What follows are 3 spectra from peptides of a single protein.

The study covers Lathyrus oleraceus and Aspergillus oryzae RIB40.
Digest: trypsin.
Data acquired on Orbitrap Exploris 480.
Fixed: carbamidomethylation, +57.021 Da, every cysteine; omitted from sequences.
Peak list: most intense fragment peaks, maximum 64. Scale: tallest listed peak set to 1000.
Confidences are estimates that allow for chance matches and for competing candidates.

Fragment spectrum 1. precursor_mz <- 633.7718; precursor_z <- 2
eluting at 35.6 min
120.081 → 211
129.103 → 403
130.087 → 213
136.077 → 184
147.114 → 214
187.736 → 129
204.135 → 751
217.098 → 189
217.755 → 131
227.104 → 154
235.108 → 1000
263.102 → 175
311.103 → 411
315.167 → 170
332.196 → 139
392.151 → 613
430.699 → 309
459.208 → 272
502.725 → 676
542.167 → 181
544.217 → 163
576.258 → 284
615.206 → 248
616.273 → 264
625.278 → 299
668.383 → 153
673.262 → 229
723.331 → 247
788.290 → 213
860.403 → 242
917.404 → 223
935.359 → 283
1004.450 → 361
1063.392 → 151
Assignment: DFSGHDEFQGK (prob. 0.99)
Assignments:
a2 235.108
y2 204.135
y9^2 502.725
y1-H2O 129.103
y9 1004.450
y7^2 430.699
y10^2 576.258
b8 935.359
y8^2 459.208
y6 723.331
y7 860.403
y8 917.404
y1 147.114
y1-NH3 130.087
b7 788.290
imm. F 120.081
b2 263.102
y3-NH3 315.167
b5 544.217
b9 1063.392
y3 332.196

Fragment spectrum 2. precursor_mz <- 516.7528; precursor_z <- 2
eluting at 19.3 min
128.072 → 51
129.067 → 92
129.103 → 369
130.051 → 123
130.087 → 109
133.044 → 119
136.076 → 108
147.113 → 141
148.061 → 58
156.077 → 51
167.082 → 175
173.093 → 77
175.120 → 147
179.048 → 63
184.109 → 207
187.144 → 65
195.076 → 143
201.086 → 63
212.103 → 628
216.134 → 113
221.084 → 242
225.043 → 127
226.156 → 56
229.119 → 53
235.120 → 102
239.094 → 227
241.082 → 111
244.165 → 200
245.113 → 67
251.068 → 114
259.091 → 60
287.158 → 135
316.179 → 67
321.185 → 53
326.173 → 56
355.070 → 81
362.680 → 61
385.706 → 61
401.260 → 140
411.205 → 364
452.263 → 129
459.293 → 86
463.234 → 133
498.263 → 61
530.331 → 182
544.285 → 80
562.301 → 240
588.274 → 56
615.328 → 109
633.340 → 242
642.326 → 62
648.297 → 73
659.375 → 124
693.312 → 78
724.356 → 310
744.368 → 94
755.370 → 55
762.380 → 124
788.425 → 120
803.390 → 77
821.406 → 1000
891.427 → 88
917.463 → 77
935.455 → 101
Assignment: PNPPETYSK (prob. 0.99)
Assignments:
y7 821.406
b2 212.103
y1-H2O 129.103
y7^2 411.205
y6 724.356
a2 184.109
b2-NH3 195.076
y1 147.113
y2-H2O 216.134
y1-NH3 130.087
imm. Y 136.076
y8 935.455
y7-H2O 803.390
y4 498.263
y6^2 362.680

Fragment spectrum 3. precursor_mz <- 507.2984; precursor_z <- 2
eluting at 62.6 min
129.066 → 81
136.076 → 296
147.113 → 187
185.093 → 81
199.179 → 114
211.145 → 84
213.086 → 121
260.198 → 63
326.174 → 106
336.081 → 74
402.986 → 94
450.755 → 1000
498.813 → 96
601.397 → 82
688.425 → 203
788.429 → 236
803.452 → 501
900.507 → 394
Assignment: LPDLSEVIK (prob. 0.99)
Assignments:
y8^2 450.755
y7 803.452
y8 900.507
y6 688.425
y1 147.113
internal PD 213.086
b3 326.174
b2 211.145
internal PD-CO 185.093
y2 260.198

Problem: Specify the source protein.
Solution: Carboxypeptidase (AO090012000706, Q2UC77, Aspergillus oryzae).

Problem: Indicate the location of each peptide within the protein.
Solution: PNPPETYSK (327-335), LPDLSEVIK (374-382), DFSGHDEFQGK (411-421).

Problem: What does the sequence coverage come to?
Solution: 6%, that is 29 of 478 residues.